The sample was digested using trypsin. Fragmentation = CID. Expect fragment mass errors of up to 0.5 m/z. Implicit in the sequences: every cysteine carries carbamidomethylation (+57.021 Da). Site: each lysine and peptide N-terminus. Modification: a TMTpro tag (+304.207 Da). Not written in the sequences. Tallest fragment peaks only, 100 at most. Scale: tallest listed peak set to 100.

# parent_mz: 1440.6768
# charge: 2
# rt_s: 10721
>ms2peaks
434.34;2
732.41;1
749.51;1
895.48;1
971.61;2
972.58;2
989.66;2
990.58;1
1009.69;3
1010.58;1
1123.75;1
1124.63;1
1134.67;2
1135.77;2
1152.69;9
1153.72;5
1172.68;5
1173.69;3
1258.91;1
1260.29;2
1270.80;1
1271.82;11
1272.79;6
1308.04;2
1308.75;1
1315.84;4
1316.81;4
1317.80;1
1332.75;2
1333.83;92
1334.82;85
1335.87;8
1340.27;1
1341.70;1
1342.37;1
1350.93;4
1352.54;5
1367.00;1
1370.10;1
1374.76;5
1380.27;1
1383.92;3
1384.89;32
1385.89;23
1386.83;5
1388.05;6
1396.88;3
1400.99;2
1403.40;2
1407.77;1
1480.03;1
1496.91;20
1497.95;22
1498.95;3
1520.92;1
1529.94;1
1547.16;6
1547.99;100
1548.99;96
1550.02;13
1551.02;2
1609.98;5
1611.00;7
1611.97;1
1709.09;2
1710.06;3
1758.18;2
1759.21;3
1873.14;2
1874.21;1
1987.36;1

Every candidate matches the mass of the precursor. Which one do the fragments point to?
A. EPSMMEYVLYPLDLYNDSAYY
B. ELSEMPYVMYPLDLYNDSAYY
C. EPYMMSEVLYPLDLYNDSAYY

A, that is, EPSMMEYVLYPLDLYNDSAYY. Matched b and y fragment ions: 16 for A, 11 for B and 14 for C.

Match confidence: 0.99
Peak identities: 1009.69 b(6); 1010.58 b(6) M+1; 1172.68 b(7); 1173.69 b(7) M+1; 1271.82 b(8); 1272.79 b(8) M+1; 1315.84 y(11)-H2O; 1316.81 y(11)-NH3; 1317.80 y(11)-NH3 M+1; 1333.83 y(11); 1334.82 y(11) M+1; 1384.89 b(9); 1385.89 b(9) M+1; 1496.91 y(12); 1497.95 y(12) M+1; 1547.99 b(10); 1548.99 b(10) M+1; 1609.98 y(13); 1709.09 y(14); 1710.06 y(14) M+1; 1758.18 b(12); 1759.21 b(12) M+1; 1873.14 b(13); 1874.21 b(13) M+1